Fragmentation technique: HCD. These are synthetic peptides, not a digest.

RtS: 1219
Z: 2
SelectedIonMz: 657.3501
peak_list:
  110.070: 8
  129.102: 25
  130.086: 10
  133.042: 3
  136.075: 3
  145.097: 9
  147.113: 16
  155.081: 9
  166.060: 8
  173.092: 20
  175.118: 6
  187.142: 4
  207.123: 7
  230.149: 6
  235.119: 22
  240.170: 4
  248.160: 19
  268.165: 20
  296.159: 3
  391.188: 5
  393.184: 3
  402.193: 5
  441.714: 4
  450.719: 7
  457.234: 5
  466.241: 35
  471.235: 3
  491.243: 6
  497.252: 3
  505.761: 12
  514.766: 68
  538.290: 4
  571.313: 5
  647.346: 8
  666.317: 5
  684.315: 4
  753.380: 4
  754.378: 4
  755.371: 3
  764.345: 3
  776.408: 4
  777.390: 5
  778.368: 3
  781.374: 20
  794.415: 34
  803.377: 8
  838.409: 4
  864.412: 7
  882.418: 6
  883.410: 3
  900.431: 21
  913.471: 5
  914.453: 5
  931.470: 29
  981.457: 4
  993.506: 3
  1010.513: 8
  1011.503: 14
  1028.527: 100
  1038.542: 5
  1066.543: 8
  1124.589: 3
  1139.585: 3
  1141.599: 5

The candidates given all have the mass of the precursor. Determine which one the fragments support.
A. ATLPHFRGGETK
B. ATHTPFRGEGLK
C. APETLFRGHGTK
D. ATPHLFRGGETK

A - ATLPHFRGGETK.

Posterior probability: 99%
Peaks accounted for:
110.07  Imm-H
129.10  y(1)-H2O
130.09  y(1)-NH3
145.10  a(2)
147.11  y(1)
155.08  b(2)-H2O
173.09  b(2)
207.12  internal PH-CO
230.15  y(2)-H2O
235.12  internal PH
248.16  y(2)
268.17  b(3)-H2O
457.23  y(8)-H2O^2
466.24  y(8)^2
491.24  y(5)
505.76  y(9)-H2O^2
514.77  y(9)^2
538.29  internal PHFR
571.31  y(10)^2
647.35  y(6)
776.41  y(7)-H2O
777.39  y(7)-NH3
794.42  y(7)
913.47  y(8)-H2O
914.45  y(8)-NH3
931.47  y(8)
1010.51  y(9)-H2O
1011.50  y(9)-NH3
1028.53  y(9)
1038.54  a(10)
1066.54  b(10)
1124.59  y(10)-NH3